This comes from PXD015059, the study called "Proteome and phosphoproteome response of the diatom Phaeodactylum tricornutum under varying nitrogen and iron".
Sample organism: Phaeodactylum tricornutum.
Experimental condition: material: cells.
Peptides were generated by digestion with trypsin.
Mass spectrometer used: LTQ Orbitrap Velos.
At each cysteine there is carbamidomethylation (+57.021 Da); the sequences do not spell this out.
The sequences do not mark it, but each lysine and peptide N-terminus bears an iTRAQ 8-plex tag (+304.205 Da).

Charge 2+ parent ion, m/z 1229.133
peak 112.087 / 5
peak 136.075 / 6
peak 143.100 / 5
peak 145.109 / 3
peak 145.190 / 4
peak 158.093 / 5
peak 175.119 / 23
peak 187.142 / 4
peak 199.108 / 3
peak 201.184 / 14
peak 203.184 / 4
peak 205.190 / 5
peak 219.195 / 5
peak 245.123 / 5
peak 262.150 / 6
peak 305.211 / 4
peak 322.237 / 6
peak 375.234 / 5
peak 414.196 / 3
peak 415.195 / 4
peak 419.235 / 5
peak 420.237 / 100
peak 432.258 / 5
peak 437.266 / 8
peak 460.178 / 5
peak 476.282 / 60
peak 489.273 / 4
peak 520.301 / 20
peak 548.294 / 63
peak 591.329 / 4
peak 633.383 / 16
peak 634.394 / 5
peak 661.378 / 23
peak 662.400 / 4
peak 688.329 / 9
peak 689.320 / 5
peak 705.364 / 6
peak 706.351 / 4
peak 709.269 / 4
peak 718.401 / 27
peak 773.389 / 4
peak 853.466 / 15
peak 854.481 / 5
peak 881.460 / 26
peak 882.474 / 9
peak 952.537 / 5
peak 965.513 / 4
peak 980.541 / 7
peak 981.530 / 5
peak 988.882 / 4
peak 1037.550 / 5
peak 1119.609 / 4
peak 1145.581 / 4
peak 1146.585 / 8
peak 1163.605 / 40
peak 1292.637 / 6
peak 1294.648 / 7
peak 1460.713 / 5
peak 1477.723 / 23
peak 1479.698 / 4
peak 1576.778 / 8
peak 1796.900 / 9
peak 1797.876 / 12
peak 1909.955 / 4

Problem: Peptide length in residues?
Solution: 19 residues.

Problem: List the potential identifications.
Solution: DQIGYVGQEPTLFNDTISR (very strong)

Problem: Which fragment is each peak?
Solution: 112.087 -> imm(R-NH3), 136.075 -> imm(Y), 158.093 -> y1-NH3+, 175.119 -> y1+, 199.108 -> int(PT), 245.123 -> y2-NH3+, 262.150 -> y2+, 305.211 -> intact tag, 375.234 -> y3+, 414.196 -> int(VGQE), 420.237 -> b1+, 476.282 -> y4+, 520.301 -> a2+, 548.294 -> b2+, 633.383 -> a3+, 661.378 -> b3+, 688.329 -> y6-NH3+, 705.364 -> y6+, 718.401 -> b4+, 853.466 -> a5+, 881.460 -> b5+, 952.537 -> a6+, 965.513 -> y8+, 980.541 -> b6+, 1037.550 -> b7+, 1145.581 -> y10-H2O+, 1146.585 -> y10-NH3+, 1163.605 -> y10+, 1292.637 -> y11+, 1294.648 -> b9+, 1460.713 -> y13-NH3+, 1477.723 -> y13+, 1576.778 -> y14+, 1796.900 -> y16+, 1909.955 -> y17+